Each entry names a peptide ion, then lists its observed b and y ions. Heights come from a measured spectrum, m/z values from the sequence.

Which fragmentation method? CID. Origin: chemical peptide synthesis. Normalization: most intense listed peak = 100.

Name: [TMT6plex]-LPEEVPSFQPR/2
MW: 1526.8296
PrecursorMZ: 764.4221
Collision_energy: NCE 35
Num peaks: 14
272.172 1 y2
343.254 45 b1
569.350 10 b3
593.299 2 y10++
698.392 18 b4
731.383 26 y6
797.461 15 b5
830.452 15 y7
959.495 9 y8
981.545 1 b7
1088.537 2 y9
1128.614 2 b8
1185.590 100 y10
1256.672 6 b9

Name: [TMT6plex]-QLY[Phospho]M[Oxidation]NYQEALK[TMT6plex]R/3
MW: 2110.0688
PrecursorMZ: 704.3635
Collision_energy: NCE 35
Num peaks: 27
266.692 3 y2++
323.234 8 y3++
358.229 100 b1
358.753 13 y4++
423.274 13 y5++
471.313 19 b2
487.303 23 y6++
532.377 8 y2
568.835 32 y7++
625.856 21 y8++
645.461 14 y3
714.343 14 b3
716.498 8 y4
820.889 18 y10++
845.541 61 y5
861.378 8 b4
877.431 50 y11++
968.986 49 b11++
973.599 2 y6
975.421 21 b5
1138.484 7 b6
1250.705 4 y8
1266.543 4 b7
1395.585 11 b8
1397.741 2 y9
1466.622 2 b9
1579.707 3 b10

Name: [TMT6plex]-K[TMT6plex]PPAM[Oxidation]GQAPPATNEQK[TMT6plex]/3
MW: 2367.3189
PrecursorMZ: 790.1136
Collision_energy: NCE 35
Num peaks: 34
294.218 2 b1++
376.276 4 y1
426.789 4 b4++
500.307 5 b5++
504.334 8 y2
508.782 6 y7++
528.817 3 b6++
557.309 100 y8++
587.428 25 b1
592.827 40 y9++
628.365 64 b8++
633.377 4 y3
656.857 1 y10++
676.892 6 b9++
684.481 1 b2
685.367 2 y11++
725.418 1 b10++
747.420 10 y4
758.885 28 y12++
760.937 8 b11++
781.534 7 b3
811.460 4 b12++
848.468 8 y5
852.571 1 b4
891.456 23 y15++
919.505 5 y6
933.003 6 b14++
997.032 1 b15++
999.606 2 b5
1016.557 13 y7
1113.610 51 y8
1184.647 10 y9
1255.723 29 b8
1369.727 1 y11

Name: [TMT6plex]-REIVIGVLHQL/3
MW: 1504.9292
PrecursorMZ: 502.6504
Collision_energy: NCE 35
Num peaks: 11
260.160 5 y2
364.237 2 b4++
397.219 3 y3
420.779 5 b5++
449.290 23 b6++
555.366 67 b8++
623.895 100 b9++
666.393 3 y6
897.572 2 b6
996.640 2 b7
1109.724 9 b8

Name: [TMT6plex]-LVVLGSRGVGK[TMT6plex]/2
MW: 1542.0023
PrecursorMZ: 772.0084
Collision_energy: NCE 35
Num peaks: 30
343.254 85 b1
373.248 2 y5++
376.276 29 y1
416.764 4 y6++
433.297 37 y2
442.323 100 b2
445.274 8 y7++
477.819 3 b7++
501.816 3 y8++
506.329 4 b8++
532.366 6 y3
541.391 83 b3
551.351 7 y9++
555.863 10 b9++
584.374 14 b10++
589.387 62 y4
600.885 24 y10++
654.475 60 b4
711.497 41 b5
745.488 26 y5
798.529 7 b6
832.520 21 y6
889.542 72 y7
954.630 39 b7
1002.626 91 y8
1011.651 4 b8
1101.694 91 y9
1110.720 20 b9
1167.741 13 b10
1200.763 80 y10

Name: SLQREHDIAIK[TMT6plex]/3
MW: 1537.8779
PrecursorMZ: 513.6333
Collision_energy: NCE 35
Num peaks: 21
201.123 3 b2
280.702 1 y3++
337.244 1 y4++
376.276 46 y1
433.709 100 b7++
463.287 8 y6++
485.283 8 b4
489.360 52 y2
490.251 100 b8++
525.770 40 b9++
527.808 4 y7++
560.397 51 y3
582.312 22 b10++
605.859 5 y8++
614.326 9 b5
669.888 13 y9++
673.481 16 y4
726.430 1 y10++
751.385 4 b6
788.508 5 y5
866.411 5 b7

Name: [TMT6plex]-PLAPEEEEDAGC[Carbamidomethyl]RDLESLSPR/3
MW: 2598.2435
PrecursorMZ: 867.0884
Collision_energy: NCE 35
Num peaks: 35
272.172 1 y2
359.204 2 y3
440.307 11 b2
472.288 2 y4
511.344 22 b3
559.320 18 y5
608.397 2 b4
645.317 2 y11++
680.836 100 y12++
688.362 4 y6
737.440 8 b5
738.349 17 y13++
801.446 18 y7
802.870 17 y14++
842.396 4 b13++
899.909 12 b14++
916.473 6 y8
931.913 8 y16++
956.451 4 b15++
995.525 7 b7
996.434 3 y17++
1020.973 24 b16++
1044.961 35 y18++
1064.489 4 b17++
1072.575 1 y9
1080.479 11 y19++
1121.031 5 b18++
1124.567 6 b8
1137.021 4 y20++
1164.547 10 b19++
1213.073 7 b20++
1239.594 32 b9
1289.627 1 y11
1310.631 2 b10
1360.664 4 y12

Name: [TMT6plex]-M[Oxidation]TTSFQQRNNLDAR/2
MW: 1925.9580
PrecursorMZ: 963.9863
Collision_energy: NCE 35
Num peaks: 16
588.310 1 y5
631.323 1 y10++
674.839 4 y11++
702.353 4 y6
725.363 4 y12++
775.887 2 y13++
841.412 9 b12++
858.454 2 y7
876.930 4 b13++
941.460 13 b6
1114.571 1 y9
1225.620 1 b8
1261.640 2 y10
1566.790 2 b11
1681.817 100 b12
1752.854 3 b13

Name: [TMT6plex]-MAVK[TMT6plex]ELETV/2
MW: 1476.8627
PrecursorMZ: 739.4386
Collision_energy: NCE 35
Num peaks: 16
361.211 10 b1
432.248 11 b2
444.791 8 b4++
509.312 50 b5++
523.818 1 y7++
531.316 11 b3
565.854 31 b6++
630.375 100 b7++
680.899 55 b8++
888.574 2 b4
947.561 14 y6
1017.617 3 b5
1046.630 7 y7
1117.667 15 y8
1130.701 2 b6
1259.743 2 b7

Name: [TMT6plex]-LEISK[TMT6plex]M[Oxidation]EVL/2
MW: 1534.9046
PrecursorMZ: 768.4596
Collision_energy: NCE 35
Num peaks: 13
343.254 9 b1
472.297 19 b2
515.339 13 b5++
585.381 13 b3
588.857 10 b6++
653.378 49 b7++
672.413 6 b4
702.912 100 b8++
864.506 3 y5
951.538 12 y6
1029.671 2 b5
1064.622 13 y7
1193.665 10 y8

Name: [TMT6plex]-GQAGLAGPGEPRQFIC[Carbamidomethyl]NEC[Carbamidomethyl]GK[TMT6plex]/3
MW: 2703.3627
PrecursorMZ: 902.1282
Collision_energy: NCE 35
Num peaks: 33
376.276 1 y1
415.250 3 b2
433.297 2 y2
486.287 3 b3
543.309 6 b4
593.328 5 y3
628.802 5 y8++
656.393 10 b5
660.865 3 b12++
722.370 2 y4
727.430 11 b6
784.451 8 b7
798.428 2 b14++
819.408 100 y11++
836.413 3 y5
854.970 2 b15++
881.504 1 b8
938.526 2 b9
960.967 5 y14++
989.477 12 y15++
992.007 2 b17++
996.444 5 y6
1024.996 11 y16++
1056.528 5 b18++
1067.568 33 b10
1081.538 2 y17++
1109.528 6 y7
1136.544 2 b19++
1145.567 7 y19++
1209.596 2 y20++
1256.596 2 y8
1384.655 2 y9
1637.809 1 y11

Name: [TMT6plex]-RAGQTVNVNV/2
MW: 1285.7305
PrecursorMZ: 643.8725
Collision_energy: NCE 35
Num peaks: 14
232.129 1 y2
386.271 2 b1
421.756 3 b6++
445.241 1 y4
457.308 2 b2
478.777 32 b7++
514.330 16 b3
528.312 24 b8++
544.309 8 y5
585.333 100 b9++
743.436 1 b5
842.505 6 b6
956.547 5 b7
1055.616 5 b8